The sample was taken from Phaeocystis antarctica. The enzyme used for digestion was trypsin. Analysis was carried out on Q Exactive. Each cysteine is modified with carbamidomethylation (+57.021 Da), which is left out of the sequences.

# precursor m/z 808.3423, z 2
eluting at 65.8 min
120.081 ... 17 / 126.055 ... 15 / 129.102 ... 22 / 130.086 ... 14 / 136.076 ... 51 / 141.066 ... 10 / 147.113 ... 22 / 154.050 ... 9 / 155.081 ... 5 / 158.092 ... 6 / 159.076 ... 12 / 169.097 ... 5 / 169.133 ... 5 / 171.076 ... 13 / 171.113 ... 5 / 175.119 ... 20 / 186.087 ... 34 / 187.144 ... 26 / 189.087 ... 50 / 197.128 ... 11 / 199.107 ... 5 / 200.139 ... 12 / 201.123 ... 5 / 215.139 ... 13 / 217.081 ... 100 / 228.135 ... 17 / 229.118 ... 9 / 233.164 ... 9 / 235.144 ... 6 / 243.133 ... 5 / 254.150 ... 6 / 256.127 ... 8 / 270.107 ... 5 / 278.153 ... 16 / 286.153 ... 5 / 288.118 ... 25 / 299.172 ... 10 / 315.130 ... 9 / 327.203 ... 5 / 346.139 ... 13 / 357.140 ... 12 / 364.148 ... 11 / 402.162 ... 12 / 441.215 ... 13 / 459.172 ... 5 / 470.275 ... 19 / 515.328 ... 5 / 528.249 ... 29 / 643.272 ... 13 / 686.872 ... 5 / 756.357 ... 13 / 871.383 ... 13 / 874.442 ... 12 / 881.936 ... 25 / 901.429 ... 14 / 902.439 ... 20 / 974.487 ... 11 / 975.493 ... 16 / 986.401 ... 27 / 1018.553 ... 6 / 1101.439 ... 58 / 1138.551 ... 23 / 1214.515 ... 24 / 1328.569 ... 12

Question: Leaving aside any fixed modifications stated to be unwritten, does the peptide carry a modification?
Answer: No reportable modification.

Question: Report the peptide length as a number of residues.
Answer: A total of 14 residues.

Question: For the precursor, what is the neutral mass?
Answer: 1614.670 Da, which is the difference m/z − 1.00728 multiplied by 2.

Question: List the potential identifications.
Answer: SEANLDDDLDSYMK
How sure: near certain, 99%

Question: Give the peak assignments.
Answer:
  217.08 b(2)
  1101.44 y(9)
  136.08 imm(Y)
  189.09 a(2)
  186.09 int. AN
  528.25 y(4)
  986.40 y(8)
  288.12 b(3)
  1214.52 y(10)
  129.10 y(1)-H2O
  147.11 y(1)
  228.14 int. NL
  278.15 y(2)
  130.09 y(1)-NH3
  441.22 y(3)
  756.36 y(6)
  643.27 y(5)
  871.38 y(7)
  200.14 int. NL-CO
  1328.57 y(11)
  402.16 b(4)
  299.17 int. ANL
  229.12 int. LD
  315.13 int. EAN
  158.09 int. AN-CO
  459.17 int. LDDD
  201.12 int. LD-CO
  270.11 b(3)-H2O